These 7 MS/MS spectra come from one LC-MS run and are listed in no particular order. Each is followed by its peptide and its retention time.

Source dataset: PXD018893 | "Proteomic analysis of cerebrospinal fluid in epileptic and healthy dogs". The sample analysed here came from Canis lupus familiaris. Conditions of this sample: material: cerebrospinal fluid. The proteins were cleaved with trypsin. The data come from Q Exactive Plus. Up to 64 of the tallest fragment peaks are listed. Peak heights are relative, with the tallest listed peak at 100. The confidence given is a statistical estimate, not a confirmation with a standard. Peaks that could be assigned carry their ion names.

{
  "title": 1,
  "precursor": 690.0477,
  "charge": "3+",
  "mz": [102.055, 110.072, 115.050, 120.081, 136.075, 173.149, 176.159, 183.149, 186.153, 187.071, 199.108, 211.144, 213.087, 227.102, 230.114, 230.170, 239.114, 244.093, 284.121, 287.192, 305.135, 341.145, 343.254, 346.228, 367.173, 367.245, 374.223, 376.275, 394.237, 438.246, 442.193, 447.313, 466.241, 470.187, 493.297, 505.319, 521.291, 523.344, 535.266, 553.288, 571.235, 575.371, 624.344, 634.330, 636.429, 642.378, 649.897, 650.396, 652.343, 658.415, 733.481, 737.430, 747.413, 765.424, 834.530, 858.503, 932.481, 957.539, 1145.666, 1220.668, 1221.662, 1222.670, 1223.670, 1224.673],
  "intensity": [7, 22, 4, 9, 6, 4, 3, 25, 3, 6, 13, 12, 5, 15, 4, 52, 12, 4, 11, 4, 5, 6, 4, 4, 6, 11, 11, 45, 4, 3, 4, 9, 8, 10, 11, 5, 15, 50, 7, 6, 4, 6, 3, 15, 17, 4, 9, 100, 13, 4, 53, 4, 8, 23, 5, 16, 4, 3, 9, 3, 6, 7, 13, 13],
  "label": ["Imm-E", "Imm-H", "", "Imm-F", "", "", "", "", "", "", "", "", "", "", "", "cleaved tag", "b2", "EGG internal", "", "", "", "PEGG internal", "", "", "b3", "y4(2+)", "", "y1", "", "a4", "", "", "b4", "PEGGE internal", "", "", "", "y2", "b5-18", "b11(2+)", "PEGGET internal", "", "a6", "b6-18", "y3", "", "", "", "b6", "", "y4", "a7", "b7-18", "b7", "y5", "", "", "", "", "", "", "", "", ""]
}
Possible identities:
1. HTQVSVLPEGGETPLFK[TMT6plex]	0.99
Eluted at 84.0 min

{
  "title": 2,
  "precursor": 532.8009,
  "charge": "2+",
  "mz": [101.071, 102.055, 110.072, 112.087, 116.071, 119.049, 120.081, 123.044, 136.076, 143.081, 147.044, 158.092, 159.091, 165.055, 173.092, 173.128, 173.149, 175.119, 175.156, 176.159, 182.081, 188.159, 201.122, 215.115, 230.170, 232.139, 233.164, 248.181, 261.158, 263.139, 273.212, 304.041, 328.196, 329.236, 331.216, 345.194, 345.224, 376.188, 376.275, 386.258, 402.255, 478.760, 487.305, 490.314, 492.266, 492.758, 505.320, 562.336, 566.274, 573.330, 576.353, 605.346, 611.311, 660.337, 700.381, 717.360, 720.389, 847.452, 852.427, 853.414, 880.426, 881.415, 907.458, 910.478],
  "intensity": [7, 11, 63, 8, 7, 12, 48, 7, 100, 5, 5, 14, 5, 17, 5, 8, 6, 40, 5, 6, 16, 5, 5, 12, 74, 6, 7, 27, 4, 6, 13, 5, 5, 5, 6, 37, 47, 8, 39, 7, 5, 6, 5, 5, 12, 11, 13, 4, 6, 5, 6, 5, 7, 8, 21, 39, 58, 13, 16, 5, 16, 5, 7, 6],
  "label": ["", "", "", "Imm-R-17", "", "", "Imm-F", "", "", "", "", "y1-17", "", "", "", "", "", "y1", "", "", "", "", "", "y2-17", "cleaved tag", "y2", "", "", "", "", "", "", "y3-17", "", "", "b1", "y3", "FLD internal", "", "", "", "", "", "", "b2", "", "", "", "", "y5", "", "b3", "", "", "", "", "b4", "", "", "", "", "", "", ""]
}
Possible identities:
1. [TMT6plex]-N[Deamidated]FLDIGR	0.99
Eluted at 91.2 min

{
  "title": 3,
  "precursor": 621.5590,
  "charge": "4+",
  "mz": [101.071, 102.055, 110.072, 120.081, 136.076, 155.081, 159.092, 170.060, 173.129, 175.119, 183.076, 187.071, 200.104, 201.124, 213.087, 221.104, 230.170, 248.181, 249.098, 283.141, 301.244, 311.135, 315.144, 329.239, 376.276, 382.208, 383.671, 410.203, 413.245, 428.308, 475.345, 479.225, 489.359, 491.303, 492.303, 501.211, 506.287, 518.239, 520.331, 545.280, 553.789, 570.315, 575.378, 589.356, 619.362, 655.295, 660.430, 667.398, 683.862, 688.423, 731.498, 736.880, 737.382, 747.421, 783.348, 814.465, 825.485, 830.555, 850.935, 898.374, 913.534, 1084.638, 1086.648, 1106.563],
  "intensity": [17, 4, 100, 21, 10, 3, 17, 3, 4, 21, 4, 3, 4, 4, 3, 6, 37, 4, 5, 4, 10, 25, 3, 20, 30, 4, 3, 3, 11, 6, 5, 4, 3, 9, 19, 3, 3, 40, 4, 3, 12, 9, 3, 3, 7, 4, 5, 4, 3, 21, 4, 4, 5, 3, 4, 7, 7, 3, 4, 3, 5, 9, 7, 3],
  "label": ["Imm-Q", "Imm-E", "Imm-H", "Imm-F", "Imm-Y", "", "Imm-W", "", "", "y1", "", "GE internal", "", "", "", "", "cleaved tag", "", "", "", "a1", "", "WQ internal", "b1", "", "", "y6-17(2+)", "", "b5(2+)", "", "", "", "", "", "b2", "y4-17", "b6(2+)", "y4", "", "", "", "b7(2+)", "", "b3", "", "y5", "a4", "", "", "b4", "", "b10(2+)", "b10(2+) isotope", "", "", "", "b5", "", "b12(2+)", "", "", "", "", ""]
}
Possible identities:
1. [TMT6plex]-VYPVHWQFGELDQHPMDR	0.99
Eluted at 89.7 min

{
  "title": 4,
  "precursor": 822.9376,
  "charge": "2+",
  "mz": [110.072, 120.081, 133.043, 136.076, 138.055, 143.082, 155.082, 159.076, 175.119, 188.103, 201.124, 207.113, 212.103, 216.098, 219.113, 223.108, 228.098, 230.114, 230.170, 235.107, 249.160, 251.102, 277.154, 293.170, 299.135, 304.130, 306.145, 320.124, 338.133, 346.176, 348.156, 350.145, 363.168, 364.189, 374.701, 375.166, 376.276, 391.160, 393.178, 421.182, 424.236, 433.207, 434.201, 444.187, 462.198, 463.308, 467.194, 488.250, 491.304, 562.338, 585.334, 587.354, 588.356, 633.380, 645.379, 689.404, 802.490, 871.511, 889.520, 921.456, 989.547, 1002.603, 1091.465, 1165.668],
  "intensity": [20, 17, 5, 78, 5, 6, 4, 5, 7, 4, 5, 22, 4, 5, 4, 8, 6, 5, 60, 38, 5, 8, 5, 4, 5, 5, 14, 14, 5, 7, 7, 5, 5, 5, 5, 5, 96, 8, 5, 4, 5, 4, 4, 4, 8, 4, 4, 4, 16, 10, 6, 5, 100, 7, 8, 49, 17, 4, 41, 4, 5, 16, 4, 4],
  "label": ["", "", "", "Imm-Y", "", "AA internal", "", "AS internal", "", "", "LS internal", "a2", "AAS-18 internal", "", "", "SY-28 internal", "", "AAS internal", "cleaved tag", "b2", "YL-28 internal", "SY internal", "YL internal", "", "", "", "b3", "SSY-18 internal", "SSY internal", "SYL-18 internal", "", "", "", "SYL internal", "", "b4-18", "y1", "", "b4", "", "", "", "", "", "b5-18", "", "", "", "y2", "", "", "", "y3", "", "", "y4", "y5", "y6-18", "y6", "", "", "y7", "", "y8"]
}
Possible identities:
1. YAASSYLSLTPDK[TMT6plex]	0.99
Eluted at 82.8 min

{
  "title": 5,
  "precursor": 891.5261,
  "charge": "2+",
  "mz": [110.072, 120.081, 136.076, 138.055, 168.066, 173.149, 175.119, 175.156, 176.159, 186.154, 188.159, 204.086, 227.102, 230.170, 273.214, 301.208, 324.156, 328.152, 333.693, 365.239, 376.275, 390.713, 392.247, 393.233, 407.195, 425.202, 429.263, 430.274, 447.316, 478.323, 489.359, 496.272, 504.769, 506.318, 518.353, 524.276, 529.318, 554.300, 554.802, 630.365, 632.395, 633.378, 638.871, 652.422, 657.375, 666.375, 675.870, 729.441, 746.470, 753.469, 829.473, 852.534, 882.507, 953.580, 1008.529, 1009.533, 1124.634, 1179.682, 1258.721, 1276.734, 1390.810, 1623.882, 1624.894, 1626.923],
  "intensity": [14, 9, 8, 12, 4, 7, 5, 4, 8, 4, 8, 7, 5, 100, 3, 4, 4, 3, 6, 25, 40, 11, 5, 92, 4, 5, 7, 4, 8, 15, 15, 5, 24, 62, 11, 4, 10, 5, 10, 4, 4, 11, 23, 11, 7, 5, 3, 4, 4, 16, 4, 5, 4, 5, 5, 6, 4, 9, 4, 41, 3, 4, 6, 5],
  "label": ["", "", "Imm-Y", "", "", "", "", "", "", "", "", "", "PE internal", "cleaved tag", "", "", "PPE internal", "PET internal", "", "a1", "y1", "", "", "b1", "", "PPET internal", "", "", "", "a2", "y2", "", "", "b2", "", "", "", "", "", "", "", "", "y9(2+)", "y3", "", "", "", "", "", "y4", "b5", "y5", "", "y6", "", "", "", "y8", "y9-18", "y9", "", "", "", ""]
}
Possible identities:
1. [TMT6plex]-YLPPETVTYLK[TMT6plex]	0.99
Eluted at 94.3 min

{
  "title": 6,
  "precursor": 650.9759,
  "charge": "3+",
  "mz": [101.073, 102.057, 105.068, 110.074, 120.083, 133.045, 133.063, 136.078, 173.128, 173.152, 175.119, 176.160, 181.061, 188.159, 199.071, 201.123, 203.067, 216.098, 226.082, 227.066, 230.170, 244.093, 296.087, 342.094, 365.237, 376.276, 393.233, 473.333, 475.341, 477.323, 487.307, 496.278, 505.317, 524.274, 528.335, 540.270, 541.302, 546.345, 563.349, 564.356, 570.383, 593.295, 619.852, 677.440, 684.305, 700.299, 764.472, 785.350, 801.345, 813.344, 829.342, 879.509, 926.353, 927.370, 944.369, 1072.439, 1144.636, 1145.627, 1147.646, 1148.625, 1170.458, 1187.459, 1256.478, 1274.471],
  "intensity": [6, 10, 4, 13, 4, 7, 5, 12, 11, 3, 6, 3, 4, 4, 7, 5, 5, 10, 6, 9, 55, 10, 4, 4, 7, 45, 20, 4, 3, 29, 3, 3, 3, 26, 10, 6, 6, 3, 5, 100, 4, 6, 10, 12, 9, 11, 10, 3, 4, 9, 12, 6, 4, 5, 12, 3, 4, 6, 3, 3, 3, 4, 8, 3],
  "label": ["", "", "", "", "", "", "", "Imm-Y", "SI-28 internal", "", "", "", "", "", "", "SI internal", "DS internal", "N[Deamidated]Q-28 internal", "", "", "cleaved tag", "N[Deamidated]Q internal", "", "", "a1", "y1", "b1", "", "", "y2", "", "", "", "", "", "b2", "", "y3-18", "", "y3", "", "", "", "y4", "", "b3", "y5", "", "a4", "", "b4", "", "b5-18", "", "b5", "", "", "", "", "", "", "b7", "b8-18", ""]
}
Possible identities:
1. [TMT6plex]-YM[Oxidation]C[Carbamidomethyl]EN[Deamidated]QDSISTK[TMT6plex]	0.98
Eluted at 70.7 min

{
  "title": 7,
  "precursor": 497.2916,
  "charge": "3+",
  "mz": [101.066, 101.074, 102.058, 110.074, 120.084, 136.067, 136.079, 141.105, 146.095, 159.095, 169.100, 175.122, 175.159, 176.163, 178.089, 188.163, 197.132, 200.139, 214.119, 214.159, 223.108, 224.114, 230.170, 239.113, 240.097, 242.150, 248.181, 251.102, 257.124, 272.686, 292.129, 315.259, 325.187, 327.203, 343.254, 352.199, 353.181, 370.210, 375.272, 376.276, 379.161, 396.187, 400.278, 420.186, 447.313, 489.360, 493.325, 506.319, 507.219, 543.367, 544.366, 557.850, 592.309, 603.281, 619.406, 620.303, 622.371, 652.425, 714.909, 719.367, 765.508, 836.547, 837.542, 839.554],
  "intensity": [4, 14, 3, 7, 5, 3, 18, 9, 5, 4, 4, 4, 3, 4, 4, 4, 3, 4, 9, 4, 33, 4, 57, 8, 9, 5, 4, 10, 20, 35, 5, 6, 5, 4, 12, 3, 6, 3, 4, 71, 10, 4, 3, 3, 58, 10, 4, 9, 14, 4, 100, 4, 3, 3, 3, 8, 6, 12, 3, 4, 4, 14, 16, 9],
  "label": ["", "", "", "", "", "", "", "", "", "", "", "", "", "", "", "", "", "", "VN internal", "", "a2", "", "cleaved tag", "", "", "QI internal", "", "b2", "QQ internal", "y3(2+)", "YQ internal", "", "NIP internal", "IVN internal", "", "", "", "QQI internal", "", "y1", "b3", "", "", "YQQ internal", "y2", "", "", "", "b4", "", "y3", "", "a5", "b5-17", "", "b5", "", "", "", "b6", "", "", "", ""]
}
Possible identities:
1. SYQQIVNIPAK[TMT6plex]	0.99
Eluted at 76.9 min